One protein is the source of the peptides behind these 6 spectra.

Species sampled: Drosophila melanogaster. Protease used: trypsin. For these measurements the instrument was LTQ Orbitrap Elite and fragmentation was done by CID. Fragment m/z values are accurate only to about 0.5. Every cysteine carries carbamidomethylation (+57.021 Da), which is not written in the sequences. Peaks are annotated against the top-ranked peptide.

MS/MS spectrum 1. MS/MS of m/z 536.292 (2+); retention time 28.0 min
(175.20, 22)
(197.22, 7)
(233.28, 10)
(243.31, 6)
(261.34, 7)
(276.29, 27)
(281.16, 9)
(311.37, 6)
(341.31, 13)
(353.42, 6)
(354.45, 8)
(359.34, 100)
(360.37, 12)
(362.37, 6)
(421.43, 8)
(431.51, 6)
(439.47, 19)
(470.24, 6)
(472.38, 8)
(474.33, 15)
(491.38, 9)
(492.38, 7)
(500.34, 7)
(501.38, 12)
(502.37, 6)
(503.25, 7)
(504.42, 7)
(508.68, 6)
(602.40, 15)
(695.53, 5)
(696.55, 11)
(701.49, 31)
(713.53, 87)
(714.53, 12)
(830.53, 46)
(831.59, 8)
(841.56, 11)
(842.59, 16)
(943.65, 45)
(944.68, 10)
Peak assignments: {"y(1)": 175.20, "y(3)": 359.34, "y(4)": 474.33, "y(5)": 602.40, "y(6)": 701.49, "y(7)": 830.53, "y(8)": 943.65, "y(8) 2+": 472.38, "b(6)": 713.53, "y(3)-H2O": 341.31, "b(3)-H2O": 353.42, "b(3)-NH3": 354.45, "b(6)-H2O": 695.53, "b(6)-NH3": 696.55, "y(3) M+1": 360.37, "b(6) M+1": 714.53, "y(7) M+1": 831.59, "y(8) M+1": 944.68}
Proposed peptide: KLEVQDPSR
Estimated confidence: 0.99
Not ruled out: n/a

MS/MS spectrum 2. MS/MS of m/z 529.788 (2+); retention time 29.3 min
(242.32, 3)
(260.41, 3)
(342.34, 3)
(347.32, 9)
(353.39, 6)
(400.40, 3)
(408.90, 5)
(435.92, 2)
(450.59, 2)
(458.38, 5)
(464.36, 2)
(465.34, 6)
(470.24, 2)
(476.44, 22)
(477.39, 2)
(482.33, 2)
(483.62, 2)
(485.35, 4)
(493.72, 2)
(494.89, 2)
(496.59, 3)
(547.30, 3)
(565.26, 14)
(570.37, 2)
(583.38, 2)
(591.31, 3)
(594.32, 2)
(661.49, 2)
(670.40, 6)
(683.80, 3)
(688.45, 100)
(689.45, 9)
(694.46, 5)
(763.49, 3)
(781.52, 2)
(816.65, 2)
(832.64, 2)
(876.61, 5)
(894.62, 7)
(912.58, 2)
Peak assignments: {"y(2)": 260.41, "y(3)": 347.32, "y(4)": 476.44, "y(5)": 591.31, "y(6)": 688.45, "y(7)": 816.65, "y(7) 2+": 408.90, "y(8) 2+": 465.34, "b(5)": 583.38, "y(2)-H2O": 242.32, "y(4)-H2O": 458.38, "y(6)-H2O": 670.40, "b(3)-H2O": 353.39, "b(5)-H2O": 565.26, "b(6)-H2O": 694.46, "b(7)-H2O": 781.52, "b(8)-H2O": 894.62, "y(4) M+1": 477.39, "y(6) M+1": 689.45}
Proposed peptide: ELKPDESIK
Estimated confidence: 0.99
Not ruled out: n/a

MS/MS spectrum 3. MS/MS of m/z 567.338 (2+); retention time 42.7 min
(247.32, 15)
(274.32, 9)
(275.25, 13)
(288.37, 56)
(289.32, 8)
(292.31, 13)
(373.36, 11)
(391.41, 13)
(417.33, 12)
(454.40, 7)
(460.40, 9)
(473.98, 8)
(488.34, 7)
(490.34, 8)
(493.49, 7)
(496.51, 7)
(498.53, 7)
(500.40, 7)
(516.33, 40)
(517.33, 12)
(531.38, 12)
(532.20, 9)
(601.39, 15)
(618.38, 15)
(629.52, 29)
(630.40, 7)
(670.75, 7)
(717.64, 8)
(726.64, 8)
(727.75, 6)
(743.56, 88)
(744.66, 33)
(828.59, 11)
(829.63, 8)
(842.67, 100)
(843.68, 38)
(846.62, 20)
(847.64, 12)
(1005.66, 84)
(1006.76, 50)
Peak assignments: {"y(2)": 288.37, "y(3)": 417.33, "y(4)": 516.33, "y(5)": 629.52, "y(6)": 743.56, "y(7)": 842.67, "y(8)": 1005.66, "b(2)": 292.31, "b(3)": 391.41, "b(5)": 618.38, "b(6)": 717.64, "b(7)": 846.62, "y(4)-H2O": 498.53, "y(6)-NH3": 726.64, "b(2)-H2O": 274.32, "b(2)-NH3": 275.25, "b(3)-H2O": 373.36, "b(4)-NH3": 488.34, "b(5)-NH3": 601.39, "b(7)-H2O": 828.59, "y(4) M+1": 517.33, "y(5) M+1": 630.40, "y(6) M+1": 744.66, "y(7) M+1": 843.68, "b(7) M+1": 847.64, "y(8) M+1": 1006.76}
Proposed peptide: KYVNLVELR
Estimated confidence: 0.99
Not ruled out: n/a

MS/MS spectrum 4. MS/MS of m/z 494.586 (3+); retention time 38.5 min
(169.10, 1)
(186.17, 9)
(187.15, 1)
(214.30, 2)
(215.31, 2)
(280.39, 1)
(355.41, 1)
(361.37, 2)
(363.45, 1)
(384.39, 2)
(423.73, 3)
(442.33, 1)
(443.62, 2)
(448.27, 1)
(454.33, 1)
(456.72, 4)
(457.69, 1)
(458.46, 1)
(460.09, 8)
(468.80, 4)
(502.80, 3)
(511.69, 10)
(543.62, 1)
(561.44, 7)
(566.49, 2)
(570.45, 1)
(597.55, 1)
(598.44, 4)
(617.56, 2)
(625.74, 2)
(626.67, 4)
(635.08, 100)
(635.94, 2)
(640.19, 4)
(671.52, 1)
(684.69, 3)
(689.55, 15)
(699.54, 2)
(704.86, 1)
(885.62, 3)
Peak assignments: {"y(5)": 598.44, "y(6)": 699.54, "y(7)": 885.62, "y(7) 2+": 443.62, "y(8) 2+": 511.69, "y(9) 2+": 561.44, "y(10) 2+": 635.08, "y(10) 3+": 423.73, "y(11) 2+": 684.69, "b(2)": 214.30, "b(3)": 361.37, "a(2)": 186.17}
Proposed peptide: NVFVHWTSQAHR
Estimated confidence: 0.99
Not ruled out: n/a

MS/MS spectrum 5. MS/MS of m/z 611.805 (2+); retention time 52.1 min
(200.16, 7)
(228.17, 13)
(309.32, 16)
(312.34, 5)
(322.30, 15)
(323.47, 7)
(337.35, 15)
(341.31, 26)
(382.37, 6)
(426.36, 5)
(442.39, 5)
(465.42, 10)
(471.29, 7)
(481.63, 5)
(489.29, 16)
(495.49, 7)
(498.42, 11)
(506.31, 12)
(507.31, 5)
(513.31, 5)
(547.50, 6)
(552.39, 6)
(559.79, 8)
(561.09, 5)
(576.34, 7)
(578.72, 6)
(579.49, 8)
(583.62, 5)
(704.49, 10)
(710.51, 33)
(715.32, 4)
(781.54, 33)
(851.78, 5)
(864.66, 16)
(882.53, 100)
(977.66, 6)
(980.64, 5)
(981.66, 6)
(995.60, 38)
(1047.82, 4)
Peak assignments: {"y(2)": 322.30, "y(4)": 552.39, "y(6)": 710.51, "y(7)": 781.54, "y(8)": 882.53, "y(9)": 995.60, "y(9) 2+": 498.42, "b(2)": 228.17, "b(3)": 341.31, "b(4)": 442.39, "b(5)": 513.31, "y(9)-H2O": 977.66, "y(9)-H2O 2+": 489.29, "b(5)-H2O": 495.49, "a(2)": 200.16}
Proposed peptide: NLITATGDDFR
Estimated confidence: 0.99
Not ruled out: n/a

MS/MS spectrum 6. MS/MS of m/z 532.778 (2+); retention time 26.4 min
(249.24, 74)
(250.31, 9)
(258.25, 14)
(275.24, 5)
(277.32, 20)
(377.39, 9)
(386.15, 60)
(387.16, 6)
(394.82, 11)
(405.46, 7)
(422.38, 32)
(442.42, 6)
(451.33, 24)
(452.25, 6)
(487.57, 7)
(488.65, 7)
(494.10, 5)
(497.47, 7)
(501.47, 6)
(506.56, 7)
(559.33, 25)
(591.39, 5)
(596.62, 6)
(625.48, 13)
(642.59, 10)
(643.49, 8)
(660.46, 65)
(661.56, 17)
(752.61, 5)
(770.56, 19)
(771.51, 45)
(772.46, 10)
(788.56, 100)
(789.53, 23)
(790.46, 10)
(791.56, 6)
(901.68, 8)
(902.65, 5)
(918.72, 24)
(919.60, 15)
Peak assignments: {"y(2)": 275.24, "y(3)": 422.38, "y(4)": 559.33, "y(5)": 660.46, "y(6)": 788.56, "y(6) 2+": 394.82, "y(7)": 901.68, "b(2)": 277.32, "b(7)": 918.72, "y(2)-NH3": 258.25, "y(6)-H2O": 770.56, "y(6)-NH3": 771.51, "y(7)-H2O 2+": 442.42, "b(5)-H2O": 625.48, "a(2)": 249.24, "a(3)": 377.39, "y(5) M+1": 661.56, "y(6)-NH3 M+1": 772.46, "y(6) M+1": 789.53, "y(7) M+1": 902.65, "b(7) M+1": 919.60}
Proposed peptide: YLQTHFQK
Estimated confidence: 0.99
Not ruled out: n/a

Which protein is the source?
Uncharacterized protein CG7065 (CG7065, Q7YZA2).

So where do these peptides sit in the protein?
NVFVHWTSQAHR (67-78), YLQTHFQK (81-88), NLITATGDDFR (126-136), ELKPDESIK (170-178), KLEVQDPSR (865-873), KYVNLVELR (879-887).

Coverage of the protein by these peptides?
The covered part amounts to 58 of 1231 residues (5%).